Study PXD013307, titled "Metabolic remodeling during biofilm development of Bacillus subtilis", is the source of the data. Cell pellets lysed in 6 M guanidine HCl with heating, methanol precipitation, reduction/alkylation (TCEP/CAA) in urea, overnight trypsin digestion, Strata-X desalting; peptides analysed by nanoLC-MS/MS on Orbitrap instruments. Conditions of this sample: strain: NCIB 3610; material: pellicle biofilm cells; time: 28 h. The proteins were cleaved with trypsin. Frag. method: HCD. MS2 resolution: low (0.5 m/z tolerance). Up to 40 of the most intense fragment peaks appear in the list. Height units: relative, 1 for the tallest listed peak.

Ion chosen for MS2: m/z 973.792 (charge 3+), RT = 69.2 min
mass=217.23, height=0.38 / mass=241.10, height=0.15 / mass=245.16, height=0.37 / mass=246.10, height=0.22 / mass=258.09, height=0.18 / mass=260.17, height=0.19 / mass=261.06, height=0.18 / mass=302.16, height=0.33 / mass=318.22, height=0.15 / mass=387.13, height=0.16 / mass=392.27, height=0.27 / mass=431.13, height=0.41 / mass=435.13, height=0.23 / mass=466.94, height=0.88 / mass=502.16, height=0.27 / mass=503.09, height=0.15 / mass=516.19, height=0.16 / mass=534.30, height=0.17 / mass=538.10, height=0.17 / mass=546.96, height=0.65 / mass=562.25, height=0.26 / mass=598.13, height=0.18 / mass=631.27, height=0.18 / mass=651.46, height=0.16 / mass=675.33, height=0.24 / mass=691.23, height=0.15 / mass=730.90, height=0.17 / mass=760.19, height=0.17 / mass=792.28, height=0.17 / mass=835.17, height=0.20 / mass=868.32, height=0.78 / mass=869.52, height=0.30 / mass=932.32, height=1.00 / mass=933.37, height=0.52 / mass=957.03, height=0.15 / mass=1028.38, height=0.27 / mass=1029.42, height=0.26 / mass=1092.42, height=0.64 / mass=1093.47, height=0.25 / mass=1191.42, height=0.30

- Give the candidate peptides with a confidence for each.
  LMGLFIFQEEEPFFVC[Carbamidomethyl]PGM[Oxidation]EAGQAR (prob. 0.99)

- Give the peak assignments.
  y9	932.32
y9 2+	466.94
y10 2+	546.96
y10	1092.42
y9 iso1	933.37
y4	431.13
a2	217.23
b2	245.16
b3	302.16
y11	1191.42
y5	502.16
b5	562.25
y10 iso1	1093.47
b6	675.33
y2	246.10
y8	835.17
y6	631.27
a5	534.30
y14 2+	792.28
y7-H2O	760.19